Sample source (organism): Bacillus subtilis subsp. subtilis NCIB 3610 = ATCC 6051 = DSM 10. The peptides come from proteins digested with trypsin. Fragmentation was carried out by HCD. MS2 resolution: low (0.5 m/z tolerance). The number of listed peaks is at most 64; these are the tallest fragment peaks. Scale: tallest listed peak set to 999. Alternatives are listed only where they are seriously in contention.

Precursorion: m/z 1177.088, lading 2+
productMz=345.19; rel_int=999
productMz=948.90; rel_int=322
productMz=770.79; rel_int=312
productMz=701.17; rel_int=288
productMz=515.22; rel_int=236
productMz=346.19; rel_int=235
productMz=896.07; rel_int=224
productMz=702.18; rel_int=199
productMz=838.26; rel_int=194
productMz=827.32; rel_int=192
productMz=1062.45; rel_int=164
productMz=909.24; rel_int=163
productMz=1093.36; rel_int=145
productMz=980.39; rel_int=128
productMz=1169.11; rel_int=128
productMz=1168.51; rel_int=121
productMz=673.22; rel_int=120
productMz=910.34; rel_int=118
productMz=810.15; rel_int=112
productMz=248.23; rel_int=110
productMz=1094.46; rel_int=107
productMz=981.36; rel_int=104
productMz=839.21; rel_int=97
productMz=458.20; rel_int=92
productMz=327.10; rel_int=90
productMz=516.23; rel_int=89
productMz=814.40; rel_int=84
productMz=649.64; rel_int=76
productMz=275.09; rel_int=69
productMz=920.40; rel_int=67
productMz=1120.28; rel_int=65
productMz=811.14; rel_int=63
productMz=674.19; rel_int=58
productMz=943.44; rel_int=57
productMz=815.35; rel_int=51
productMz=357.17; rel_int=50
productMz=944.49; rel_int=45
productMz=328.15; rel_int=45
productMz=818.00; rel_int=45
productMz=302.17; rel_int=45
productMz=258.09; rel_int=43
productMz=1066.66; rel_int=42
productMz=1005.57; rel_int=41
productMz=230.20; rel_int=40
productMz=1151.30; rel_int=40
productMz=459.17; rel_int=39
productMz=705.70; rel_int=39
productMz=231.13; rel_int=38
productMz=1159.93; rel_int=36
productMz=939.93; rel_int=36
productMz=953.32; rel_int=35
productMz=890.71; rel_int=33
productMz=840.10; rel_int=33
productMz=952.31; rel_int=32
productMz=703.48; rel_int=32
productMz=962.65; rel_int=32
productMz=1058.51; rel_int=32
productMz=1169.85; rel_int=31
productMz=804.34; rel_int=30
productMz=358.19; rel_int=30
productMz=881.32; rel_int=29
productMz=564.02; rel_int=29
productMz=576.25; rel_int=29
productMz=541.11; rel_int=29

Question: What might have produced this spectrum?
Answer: DDAFDHHAAIGFIELWGLPTK
Conf.: firm, 99%

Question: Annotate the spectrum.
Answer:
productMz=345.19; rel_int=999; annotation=y3
productMz=948.90; rel_int=322; annotation=b17 2+
productMz=770.79; rel_int=312; annotation=b14 2+
productMz=701.17; rel_int=288; annotation=b6
productMz=515.22; rel_int=236; annotation=y5
productMz=346.19; rel_int=235; annotation=unknown
productMz=896.07; rel_int=224; annotation=unknown
productMz=702.18; rel_int=199; annotation=unknown
productMz=838.26; rel_int=194; annotation=b7
productMz=827.32; rel_int=192; annotation=y15 2+ or b15 2+
productMz=1062.45; rel_int=164; annotation=y19 2+
productMz=909.24; rel_int=163; annotation=b8
productMz=1093.36; rel_int=145; annotation=b10
productMz=980.39; rel_int=128; annotation=b9
productMz=1169.11; rel_int=128; annotation=unknown
productMz=1168.51; rel_int=121; annotation=unknown
productMz=673.22; rel_int=120; annotation=a6
productMz=910.34; rel_int=118; annotation=b8 13C
productMz=810.15; rel_int=112; annotation=a7
productMz=248.23; rel_int=110; annotation=y2
productMz=1094.46; rel_int=107; annotation=b10 13C
productMz=981.36; rel_int=104; annotation=unknown
productMz=839.21; rel_int=97; annotation=b7 13C
productMz=458.20; rel_int=92; annotation=y4
productMz=327.10; rel_int=90; annotation=y3-H2O
productMz=516.23; rel_int=89; annotation=y5 13C
productMz=814.40; rel_int=84; annotation=y7
productMz=649.64; rel_int=76; annotation=unknown
productMz=275.09; rel_int=69; annotation=unknown
productMz=920.40; rel_int=67; annotation=unknown
productMz=1120.28; rel_int=65; annotation=unknown
productMz=811.14; rel_int=63; annotation=unknown
productMz=674.19; rel_int=58; annotation=unknown
productMz=943.44; rel_int=57; annotation=y8
productMz=815.35; rel_int=51; annotation=y7 13C
productMz=357.17; rel_int=50; annotation=unknown
productMz=944.49; rel_int=45; annotation=unknown
productMz=328.15; rel_int=45; annotation=unknown
productMz=818.00; rel_int=45; annotation=unknown
productMz=302.17; rel_int=45; annotation=b3
productMz=258.09; rel_int=43; annotation=unknown
productMz=1066.66; rel_int=42; annotation=unknown
productMz=1005.57; rel_int=41; annotation=unknown
productMz=230.20; rel_int=40; annotation=unknown
productMz=1151.30; rel_int=40; annotation=unknown
productMz=459.17; rel_int=39; annotation=y4 13C
productMz=705.70; rel_int=39; annotation=unknown
productMz=231.13; rel_int=38; annotation=unknown
productMz=1159.93; rel_int=36; annotation=unknown
productMz=939.93; rel_int=36; annotation=unknown
productMz=953.32; rel_int=35; annotation=unknown
productMz=890.71; rel_int=33; annotation=unknown
productMz=840.10; rel_int=33; annotation=unknown
productMz=952.31; rel_int=32; annotation=a9
productMz=703.48; rel_int=32; annotation=unknown
productMz=962.65; rel_int=32; annotation=unknown
productMz=1058.51; rel_int=32; annotation=unknown
productMz=1169.85; rel_int=31; annotation=unknown
productMz=804.34; rel_int=30; annotation=unknown
productMz=358.19; rel_int=30; annotation=unknown
productMz=881.32; rel_int=29; annotation=a8
productMz=564.02; rel_int=29; annotation=b5
productMz=576.25; rel_int=29; annotation=unknown
productMz=541.11; rel_int=29; annotation=unknown

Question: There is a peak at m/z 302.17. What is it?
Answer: The peak at m/z 302.17 is assigned to b3, which represents the first 3 residues (DDA), charge 1+.

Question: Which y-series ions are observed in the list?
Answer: y2, y3, y4, y5, y7, y8 and y19.

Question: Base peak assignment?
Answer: The peak at m/z 345.19 belongs to y3, i.e. the last 3 residues (PTK), charge 1+.

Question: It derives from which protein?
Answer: Argininosuccinate synthase (argG, O34347), residues 370 to 390.